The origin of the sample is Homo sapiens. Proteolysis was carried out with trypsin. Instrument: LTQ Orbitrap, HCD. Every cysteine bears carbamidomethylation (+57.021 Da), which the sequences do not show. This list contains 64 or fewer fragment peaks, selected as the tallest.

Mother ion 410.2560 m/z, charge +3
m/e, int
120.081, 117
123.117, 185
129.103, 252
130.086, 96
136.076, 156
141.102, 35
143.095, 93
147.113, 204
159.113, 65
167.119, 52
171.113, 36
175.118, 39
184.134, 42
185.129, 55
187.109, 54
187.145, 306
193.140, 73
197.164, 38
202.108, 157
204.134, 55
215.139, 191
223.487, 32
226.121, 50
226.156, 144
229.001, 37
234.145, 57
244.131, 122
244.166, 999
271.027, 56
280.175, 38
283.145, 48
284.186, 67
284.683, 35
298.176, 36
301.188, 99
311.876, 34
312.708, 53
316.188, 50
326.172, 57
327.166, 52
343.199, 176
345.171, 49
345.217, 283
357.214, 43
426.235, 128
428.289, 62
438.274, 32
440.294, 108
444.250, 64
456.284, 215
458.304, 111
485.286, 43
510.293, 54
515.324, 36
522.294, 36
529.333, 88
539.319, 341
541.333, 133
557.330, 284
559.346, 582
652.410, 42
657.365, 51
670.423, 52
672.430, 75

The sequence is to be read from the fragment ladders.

The uncharged mass of the precursor at m/z 410.2560 (3+) is 1227.746 Da.

Here is the y series, read from the C-terminus and starting from water plus a proton (19.018):
y1 147.113: +128.095 = K
y2 244.166: +97.053 = P
y3 345.217: +101.051 = T
y4 458.304: +113.087 = L/I
y5 559.346: +101.042 = T
y6 672.430: +113.084 = L/I
Remaining mass between the last y ion and MH+: 556.32 = residues not identified by this step

Start at 1.007 (a proton) and follow the b series from the N-terminus:
b2 244.131: +243.124 = tentatively D + K, or R + S, order unknown
b3 343.199: +99.068 = V
b4 456.284: +113.085 = L/I
b5 557.330: +101.046 = T
b6 670.423: +113.093 = L/I

These steps get as far as <243.124>VLTLTLTPK, leaving the gaps open. Read L as L or I.

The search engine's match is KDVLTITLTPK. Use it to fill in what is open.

KD weighs 243.122, for the gap of 243.124.
Calculated mass 1227.744 Da; observed 1227.746 Da.

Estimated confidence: almost certain
Explained peaks:
129.103 y1-H2O+
130.086 y1-NH3+
147.113 y1+
187.145 int(LT-CO)
215.139 int(LT)
226.121 b2-H2O+
226.156 y2-H2O+
244.131 b2+
244.166 y2+
280.175 y5++
298.176 int(TIT-H2O)
316.188 int(TIT)
326.172 b3-NH3+
343.199 b3+
345.217 y3+
428.289 a4+
438.274 b4-H2O+
440.294 y4-H2O+
456.284 b4+
458.304 y4+
529.333 a5+
539.319 b5-H2O+
541.333 y5-H2O+
557.330 b5+
559.346 y5+
652.410 b6-H2O+
670.423 b6+
672.430 y6+